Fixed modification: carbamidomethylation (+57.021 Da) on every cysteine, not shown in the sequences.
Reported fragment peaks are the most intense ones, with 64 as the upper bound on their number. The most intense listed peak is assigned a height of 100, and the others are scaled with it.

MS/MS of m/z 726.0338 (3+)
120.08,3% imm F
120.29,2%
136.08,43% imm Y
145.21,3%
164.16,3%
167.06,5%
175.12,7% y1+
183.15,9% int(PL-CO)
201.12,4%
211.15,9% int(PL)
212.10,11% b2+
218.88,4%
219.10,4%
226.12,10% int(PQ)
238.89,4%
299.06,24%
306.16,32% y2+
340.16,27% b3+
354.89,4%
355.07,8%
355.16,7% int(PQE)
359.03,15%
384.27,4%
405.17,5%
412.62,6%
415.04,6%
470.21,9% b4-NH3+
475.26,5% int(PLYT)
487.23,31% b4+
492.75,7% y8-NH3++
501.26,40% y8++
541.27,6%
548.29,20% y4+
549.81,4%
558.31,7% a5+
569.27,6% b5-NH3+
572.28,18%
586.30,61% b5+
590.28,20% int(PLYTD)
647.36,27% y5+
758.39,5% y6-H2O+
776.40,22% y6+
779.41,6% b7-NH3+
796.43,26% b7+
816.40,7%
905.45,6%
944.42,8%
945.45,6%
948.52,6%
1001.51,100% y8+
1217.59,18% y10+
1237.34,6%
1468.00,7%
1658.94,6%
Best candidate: PNQFVPLYTDPQEVLEMR [almost certain]
Modifications: none | Formula: C98H150N24O30S | Theoretical neutral mass: 2175.0670 Da | Matched intensity: 76% | Source protein: Beta-adducin (ADD2, P35612) | Neutral mass: 2175.080 Da | Order not fixed by the main ion series: P1-N2, P6-L7, T9-D10, P11-Q12, L15-E16

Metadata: Sample: Homo sapiens. Note that fragmentation was by HCD.